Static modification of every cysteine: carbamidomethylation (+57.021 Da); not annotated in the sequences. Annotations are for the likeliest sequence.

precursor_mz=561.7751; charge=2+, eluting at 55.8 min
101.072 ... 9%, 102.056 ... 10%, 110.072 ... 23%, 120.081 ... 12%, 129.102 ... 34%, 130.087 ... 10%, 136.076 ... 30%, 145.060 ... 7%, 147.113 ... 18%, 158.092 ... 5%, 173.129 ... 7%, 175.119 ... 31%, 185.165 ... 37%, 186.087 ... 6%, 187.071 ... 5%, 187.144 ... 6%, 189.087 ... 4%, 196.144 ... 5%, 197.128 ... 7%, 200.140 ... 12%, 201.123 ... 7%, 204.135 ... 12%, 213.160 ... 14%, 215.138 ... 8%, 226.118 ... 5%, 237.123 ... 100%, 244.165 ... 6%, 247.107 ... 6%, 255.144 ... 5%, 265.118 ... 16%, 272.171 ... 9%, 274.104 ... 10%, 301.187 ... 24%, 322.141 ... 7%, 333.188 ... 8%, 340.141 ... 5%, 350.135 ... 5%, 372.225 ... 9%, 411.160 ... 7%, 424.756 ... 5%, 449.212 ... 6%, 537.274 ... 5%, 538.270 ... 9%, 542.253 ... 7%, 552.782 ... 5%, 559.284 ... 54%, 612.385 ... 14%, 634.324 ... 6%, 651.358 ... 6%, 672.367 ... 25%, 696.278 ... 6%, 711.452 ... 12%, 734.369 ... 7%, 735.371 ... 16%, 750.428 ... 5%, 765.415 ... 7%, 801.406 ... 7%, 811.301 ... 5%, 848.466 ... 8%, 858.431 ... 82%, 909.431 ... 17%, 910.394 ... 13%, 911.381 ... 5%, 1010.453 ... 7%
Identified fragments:
175.12: y1 +R
333.19: y3 +SA
559.28: y5 +PE
672.37: y6 +L
801.41: y7 +E
858.43: y8 +G
265.12: b2 +TY
322.14: b3 +G
158.09: y1-NH3
542.25: y5-NH3
247.11: b2-H2O
237.12: a2
187.07: internal GE
350.14: internal YGE
102.06: imm(E)
136.08: imm(Y)
Interpretation: TYGELPESAR, probability 99%
Modified residues: none | Theoretical neutral mass: 1121.5353 Da | Bond coverage: 6 of 9 | Measured neutral mass: 1121.536 Da

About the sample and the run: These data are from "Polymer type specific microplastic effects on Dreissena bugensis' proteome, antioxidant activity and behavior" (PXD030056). Sample from Dreissena rostriformis bugensis. Conditions of this sample: material: digestive gland. Digestion: trypsin. The instrument used was Q Exactive HF-X.